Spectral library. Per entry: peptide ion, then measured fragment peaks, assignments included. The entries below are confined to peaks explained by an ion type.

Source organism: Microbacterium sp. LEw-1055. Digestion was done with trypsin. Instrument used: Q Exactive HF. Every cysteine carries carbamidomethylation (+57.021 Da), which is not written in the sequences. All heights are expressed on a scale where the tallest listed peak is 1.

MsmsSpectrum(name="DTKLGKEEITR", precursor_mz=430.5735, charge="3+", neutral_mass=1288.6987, mz_values=[102.056,175.118,186.124,189.087,276.167,389.251,518.296,647.332,832.452], intensity_values=[0.29,0.82,0.30,0.45,0.35,0.54,0.35,1.00,0.35], annotation=["E immonium","y1","y3-18^2+","a2","y2","y3","y4","y5","y7"])
Conf.: 99%

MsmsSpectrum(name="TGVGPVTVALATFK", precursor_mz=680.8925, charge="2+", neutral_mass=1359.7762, mz_values=[120.081,129.102,130.086,131.081,147.113,159.077,294.181,395.228,466.260,650.383,749.451,850.504,949.565,1046.632,1103.633], intensity_values=[0.95,0.45,0.14,0.13,0.20,1.00,0.15,0.18,0.16,0.39,0.19,0.73,0.13,0.15,0.51], annotation=["F immonium","y1-18","y1-17","a2","y1","b2","y2","y3","y4","y6","y7","y8","y9","y10","y11"])
Conf.: 99%

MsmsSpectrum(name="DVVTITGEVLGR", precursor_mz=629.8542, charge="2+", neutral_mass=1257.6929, mz_values=[175.119,183.112,187.108,187.143,201.123,215.103,215.138,232.141,314.171,397.206,731.406,844.483,945.535], intensity_values=[0.06,0.10,1.00,0.08,0.08,0.67,0.05,0.05,0.09,0.09,0.46,0.18,0.34], annotation=["y1","int(VT-18)","a2","int(TI-28)","int(VT)","b2","int(TI)","y2","b3","b4-18","y7","y8","y9"])
Conf.: 99%

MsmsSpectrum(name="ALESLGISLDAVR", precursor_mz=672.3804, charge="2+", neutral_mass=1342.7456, mz_values=[102.056,157.133,173.128,175.119,185.128,199.071,201.123,217.081,243.133,258.145,314.169,345.225,383.191,387.190,401.205,460.251,660.365,773.453,830.473,943.556,1030.589,1159.629], intensity_values=[0.11,1.00,0.07,0.34,0.66,0.11,0.06,0.04,0.05,0.05,0.04,0.31,0.14,0.04,0.04,0.07,0.33,0.16,0.91,0.14,0.23,0.14], annotation=["E immonium","a2","int(SL-28)","y1","b2","int(ES-18)","int(SL)","int(ES)","int(LE)","int(SLG)","b3","y3","b4-18","int(ESLG)","b4","y4","y6","y7","y8","y9","y10","y11"])
Conf.: 99%